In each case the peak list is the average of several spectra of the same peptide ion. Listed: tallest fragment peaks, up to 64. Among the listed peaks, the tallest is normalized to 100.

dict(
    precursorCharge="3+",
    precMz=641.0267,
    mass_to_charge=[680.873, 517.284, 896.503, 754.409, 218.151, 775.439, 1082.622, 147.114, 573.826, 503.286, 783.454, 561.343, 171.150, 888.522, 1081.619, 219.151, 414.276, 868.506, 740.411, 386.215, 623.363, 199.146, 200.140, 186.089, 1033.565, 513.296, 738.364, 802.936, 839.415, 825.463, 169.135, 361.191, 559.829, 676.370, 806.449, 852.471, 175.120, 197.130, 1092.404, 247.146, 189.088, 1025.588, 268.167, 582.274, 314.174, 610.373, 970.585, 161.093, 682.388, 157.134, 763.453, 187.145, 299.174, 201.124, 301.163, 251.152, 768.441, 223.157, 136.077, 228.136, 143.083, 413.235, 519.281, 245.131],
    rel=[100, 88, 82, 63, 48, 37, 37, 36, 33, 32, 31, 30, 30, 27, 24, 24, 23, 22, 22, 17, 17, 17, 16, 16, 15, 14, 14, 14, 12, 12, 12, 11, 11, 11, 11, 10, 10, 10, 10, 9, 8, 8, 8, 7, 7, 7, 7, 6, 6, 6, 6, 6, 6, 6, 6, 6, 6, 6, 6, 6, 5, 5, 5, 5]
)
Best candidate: SGRLPVASGAHIVDFPVAK [99%]
Elemental formula: C87H141N25O24
Calculated mass: 1920.0581 Da
Backbone bonds with an ion: 13 of 18
Protein match: L-serine dehydratase TdcG (tdcG, P42630)
Position in protein: 93-111
Organism: Escherichia coli
Assignments: 680.873 = b14^2, 517.284 = b11^2, 896.503 = b10, 754.409 = b15^2, 218.151 = y2, 775.439 = y7, 147.114 = y1, 573.826 = b12^2, 561.343 = y5, 888.522 = y8, 414.276 = y4, 868.506 = a10, 623.363 = b13^2, 200.140 = y2-H2O, 1033.565 = b11, 513.296 = y9^2, 802.936 = b16^2, 825.463 = b9, 169.135 = int PV-CO, 676.370 = y6, 852.471 = b17^2, 197.130 = int PV, 247.146 = b5-H2O^2, 1025.588 = y9, 268.167 = int PVA, 610.373 = b6, 201.124 = y2-NH3, 301.163 = b3, 251.152 = int HI, 768.441 = b8, 223.157 = int HI-CO, 413.235 = b9^2, 245.131 = int FP

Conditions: Sample organism: Escherichia coli. Frag. method: HCD.